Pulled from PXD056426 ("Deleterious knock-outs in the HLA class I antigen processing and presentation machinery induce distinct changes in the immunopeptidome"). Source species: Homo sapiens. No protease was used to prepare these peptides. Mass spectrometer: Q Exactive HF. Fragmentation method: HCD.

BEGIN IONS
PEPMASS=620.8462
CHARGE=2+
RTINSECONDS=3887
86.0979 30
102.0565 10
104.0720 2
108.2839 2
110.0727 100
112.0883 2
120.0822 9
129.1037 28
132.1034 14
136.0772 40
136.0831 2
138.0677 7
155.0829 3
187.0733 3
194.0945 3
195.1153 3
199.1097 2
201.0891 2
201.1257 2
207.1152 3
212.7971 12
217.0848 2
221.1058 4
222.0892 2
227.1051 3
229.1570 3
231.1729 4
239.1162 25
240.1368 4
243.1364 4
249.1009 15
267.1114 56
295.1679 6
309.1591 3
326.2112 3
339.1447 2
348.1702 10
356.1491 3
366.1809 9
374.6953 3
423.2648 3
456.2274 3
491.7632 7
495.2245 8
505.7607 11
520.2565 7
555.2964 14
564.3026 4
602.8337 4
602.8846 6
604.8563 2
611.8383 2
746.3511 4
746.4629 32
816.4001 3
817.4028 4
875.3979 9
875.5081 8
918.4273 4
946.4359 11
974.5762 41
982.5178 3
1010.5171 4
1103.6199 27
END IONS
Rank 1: HEVEPRYVVL
Confidence: firm
Chemical formula: C57H89N15O16 | Calculated mass: 1239.6612 Da | Precursor error: +13.4 ppm | Matched intensity: 72% | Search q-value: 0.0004 | Protein match: DNA repair endonuclease XPF (ERCC4, Q92889) | Protein positions: 571-580 | Taxon: Homo sapiens | Order taken from the database: P5-R6
Fragment annotation: Imm-H 110.0727, b2 267.1114, y8 974.5762, Imm-Y 136.0772, y6 746.4629, Imm-L/I 86.0979, y9 1103.6199, a2 239.1162, b2-H2O 249.1009, y1 132.1034, b9²⁺ 555.2964, b8²⁺ 505.7607, Imm-E 102.0565, b3-H2O 348.1702, b3 366.1809, y7 875.5081, b4 495.2245, b8 1010.5171, y2 231.1729, b7²⁺ 456.2274, int. EP 227.1051, b6²⁺ 374.6953, a8 982.5178, p-H2O²⁺ 611.8383, Imm-R-NH3 112.0883, int. EP-CO 199.1097
Probable second peptide in the scan: REAYPEEAYI (2+, m/z 620.80): y2 295.1679, b4 520.2565, b6 746.3511, b7 875.3979, b8 946.4359